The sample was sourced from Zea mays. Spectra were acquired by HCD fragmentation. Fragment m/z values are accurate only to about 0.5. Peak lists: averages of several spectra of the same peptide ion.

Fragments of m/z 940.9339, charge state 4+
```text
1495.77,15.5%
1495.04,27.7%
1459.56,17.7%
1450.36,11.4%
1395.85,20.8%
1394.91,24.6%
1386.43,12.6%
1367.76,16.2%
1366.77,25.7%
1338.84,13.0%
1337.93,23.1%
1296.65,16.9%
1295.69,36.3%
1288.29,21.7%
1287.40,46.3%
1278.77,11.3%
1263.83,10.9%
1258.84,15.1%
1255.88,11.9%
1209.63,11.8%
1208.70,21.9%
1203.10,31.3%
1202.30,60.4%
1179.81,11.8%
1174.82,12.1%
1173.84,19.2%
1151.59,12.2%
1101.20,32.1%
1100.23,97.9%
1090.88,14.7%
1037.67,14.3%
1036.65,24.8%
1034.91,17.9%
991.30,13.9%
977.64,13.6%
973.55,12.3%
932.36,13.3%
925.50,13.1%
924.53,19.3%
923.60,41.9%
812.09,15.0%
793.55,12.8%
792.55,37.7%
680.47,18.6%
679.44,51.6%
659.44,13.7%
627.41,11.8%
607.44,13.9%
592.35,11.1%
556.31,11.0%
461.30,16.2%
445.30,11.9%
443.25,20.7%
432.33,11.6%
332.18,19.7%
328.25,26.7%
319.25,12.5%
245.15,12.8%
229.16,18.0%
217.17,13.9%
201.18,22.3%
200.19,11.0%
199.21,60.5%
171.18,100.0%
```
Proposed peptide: VVESEDIAEN(deam)TGLGFPHTSHC(cam)LASGDIMISC(cam)LGDK
Estimated probability: 99%
Mods: deamidation on N10, carbamidomethylation on C21 and carbamidomethylation on C31 | Share of listed intensity explained: 60%
Peak annotations:
```text
1495.77,15.5% <?>
1495.04,27.7% <?>
1459.56,17.7% <?>
1450.36,11.4% <?>
1395.85,20.8% <?>
1394.91,24.6% <?>
1386.43,12.6% <y26-H2O++>
1367.76,16.2% <y13 M+1>
1366.77,25.7% <y13>
1338.84,13.0% <?>
1337.93,23.1% <y25++>
1296.65,16.9% <y12 M+1>
1295.69,36.3% <y12>
1288.29,21.7% <?>
1287.40,46.3% <y24++>
1278.77,11.3% <?>
1263.83,10.9% <?>
1258.84,15.1% <y23++>
1255.88,11.9% <?>
1209.63,11.8% <y11 M+1>
1208.70,21.9% <y11>
1203.10,31.3% <?>
1202.30,60.4% <y22++>
1179.81,11.8% <?>
1174.82,12.1% <?>
1173.84,19.2% <y21++>
1151.59,12.2% <y10>
1101.20,32.1% <?>
1100.23,97.9% <y20++>
1090.88,14.7% <?>
1037.67,14.3% <y9 M+1>
1036.65,24.8% <y9>
1034.91,17.9% <?>
991.30,13.9% <?>
977.64,13.6% <?>
973.55,12.3% <?>
932.36,13.3% <?>
925.50,13.1% <?>
924.53,19.3% <y8 M+1>
923.60,41.9% <y8>
812.09,15.0% <?>
793.55,12.8% <y7 M+1>
792.55,37.7% <y7>
680.47,18.6% <y6 M+1>
679.44,51.6% <y6>
659.44,13.7% <b6>
627.41,11.8% <?>
607.44,13.9% <?>
592.35,11.1% <y5>
556.31,11.0% <?>
461.30,16.2% <?>
445.30,11.9% <?>
443.25,20.7% <?>
432.33,11.6% <y4>
332.18,19.7% <?>
328.25,26.7% <b3>
319.25,12.5% <y3>
245.15,12.8% <?>
229.16,18.0% <?>
217.17,13.9% <?>
201.18,22.3% <?>
200.19,11.0% <?>
199.21,60.5% <b2>
171.18,100.0% <a2>
```